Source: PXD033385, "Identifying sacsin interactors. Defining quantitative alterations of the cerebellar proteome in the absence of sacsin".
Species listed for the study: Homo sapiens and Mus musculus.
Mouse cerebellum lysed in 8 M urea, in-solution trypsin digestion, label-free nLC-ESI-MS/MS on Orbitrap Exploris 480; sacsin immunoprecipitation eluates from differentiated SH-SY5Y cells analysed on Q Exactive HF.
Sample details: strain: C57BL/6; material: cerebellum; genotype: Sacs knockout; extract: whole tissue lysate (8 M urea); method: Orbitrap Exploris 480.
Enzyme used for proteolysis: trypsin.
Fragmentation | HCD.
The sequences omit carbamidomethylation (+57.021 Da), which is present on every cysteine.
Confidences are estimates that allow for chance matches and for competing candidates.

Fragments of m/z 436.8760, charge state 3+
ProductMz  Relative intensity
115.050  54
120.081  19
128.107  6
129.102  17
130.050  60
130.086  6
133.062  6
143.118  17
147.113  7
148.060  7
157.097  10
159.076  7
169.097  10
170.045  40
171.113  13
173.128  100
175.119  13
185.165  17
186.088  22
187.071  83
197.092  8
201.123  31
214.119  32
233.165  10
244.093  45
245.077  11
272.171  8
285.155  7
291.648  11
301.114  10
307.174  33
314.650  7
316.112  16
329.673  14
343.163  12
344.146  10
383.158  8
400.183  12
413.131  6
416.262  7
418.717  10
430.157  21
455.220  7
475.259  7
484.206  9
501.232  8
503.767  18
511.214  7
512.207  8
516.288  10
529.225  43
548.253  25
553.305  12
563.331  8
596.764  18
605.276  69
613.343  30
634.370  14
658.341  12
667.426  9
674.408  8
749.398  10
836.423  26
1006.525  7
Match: VNADEVGGEALGR and a sodium ion in place of a proton (+21.982 Da), position not fixed by the fragments
Reliability: 90%
Assignments: {"605.276": "y12++", "529.225": "b5+", "214.119": "b2+", "548.253": "y11++", "430.157": "int(NADE)", "596.764": "y12-NH3++", "316.112": "int(ADE)", "175.119": "y1+", "400.183": "b4+", "343.163": "int(EVGG)", "301.114": "int(NAD)", "344.146": "int(DEV)", "383.158": "b4-NH3+", "197.092": "b2-NH3+", "501.232": "a5+", "285.155": "b3+", "455.220": "y9++", "416.262": "y4+", "511.214": "b5-H2O+"}